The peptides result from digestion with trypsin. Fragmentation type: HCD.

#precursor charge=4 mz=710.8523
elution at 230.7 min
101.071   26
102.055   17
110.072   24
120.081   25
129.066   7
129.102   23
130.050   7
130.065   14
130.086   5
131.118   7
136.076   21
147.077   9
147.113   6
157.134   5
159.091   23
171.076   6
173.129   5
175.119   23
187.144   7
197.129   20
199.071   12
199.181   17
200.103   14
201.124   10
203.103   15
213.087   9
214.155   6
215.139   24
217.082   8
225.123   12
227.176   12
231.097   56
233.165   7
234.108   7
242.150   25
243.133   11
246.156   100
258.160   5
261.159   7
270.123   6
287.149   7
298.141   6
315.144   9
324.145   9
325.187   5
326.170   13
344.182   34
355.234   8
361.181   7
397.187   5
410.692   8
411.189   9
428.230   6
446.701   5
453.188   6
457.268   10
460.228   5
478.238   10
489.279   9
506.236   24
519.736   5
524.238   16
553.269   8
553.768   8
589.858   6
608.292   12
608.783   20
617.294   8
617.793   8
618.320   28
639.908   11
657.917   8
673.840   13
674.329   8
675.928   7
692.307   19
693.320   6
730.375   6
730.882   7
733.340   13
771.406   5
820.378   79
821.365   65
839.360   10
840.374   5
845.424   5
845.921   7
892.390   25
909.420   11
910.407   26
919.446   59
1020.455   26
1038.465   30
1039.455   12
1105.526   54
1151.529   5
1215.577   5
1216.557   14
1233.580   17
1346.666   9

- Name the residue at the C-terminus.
  It is arginine (R).

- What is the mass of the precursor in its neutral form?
  Computed: 2839.380 Da. Method: (m/z − 1.00728) × 4.

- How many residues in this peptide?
  Residue count: 24.

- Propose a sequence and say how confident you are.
  ESVAHWEAQITEIIQWVSDEKDAR
Assignment confidence: confident, 99%

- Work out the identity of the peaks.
  175.119  y1
246.156  y2
361.181  y3
489.279  y4
618.320  y5
733.340  y6
820.378  y7
410.692  y7^2
919.446  y8
460.228  y8^2
1105.526  y9
553.269  y9^2
1233.580  y10
617.294  y10^2
1346.666  y11
673.840  y11^2
730.375  y12^2
845.424  y14^2
217.082  b2
524.238  b5
839.360  b7
910.407  b8
1038.465  b9
519.736  b9^2
1151.529  b10
1215.577  y10-18
1216.557  y10-17
608.292  y10-18^2
608.783  y10-17^2
199.071  b2-18
298.141  b3-18
506.236  b5-18
692.307  b6-18
821.365  b7-18
411.189  b7-18^2
892.390  b8-18
446.701  b8-18^2
1020.455  b9-18
617.793  b11-18^2
102.055  a1
187.144  int IT-28
197.129  int IT-18
199.181  int II-28
200.103  int AQ
203.103  int TE-28
213.087  int TE-18
214.155  int QI-28
215.139  int IT
225.123  int EI-18
227.176  int II
231.097  int TE
242.150  int QI
243.133  int EI
287.149  int QW-28
315.144  int QW
324.145  int HW
326.170  int ITE-18
344.182  int ITE
355.234  int IIQ
428.230  int IQW
453.188  int HWE
457.268  int ITEI
101.071  immonium Q
110.072  immonium H
159.091  immonium W
553.768  y9^2+i
730.882  y12^2+i
845.921  y14^2+i

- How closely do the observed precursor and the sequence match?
  Calc. m/z 710.8517, error +0.8 ppm.

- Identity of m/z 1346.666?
  m/z 1346.666 is labelled y11, which refers to the last 11 residues (IQWVSDEKDAR), charge 1+.

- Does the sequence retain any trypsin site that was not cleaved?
  Missed cleavages: 1; C-terminal to K21.

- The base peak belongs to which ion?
  The peak at m/z 246.156 comes from y2, that is, the last 2 residues (AR), charge 1+.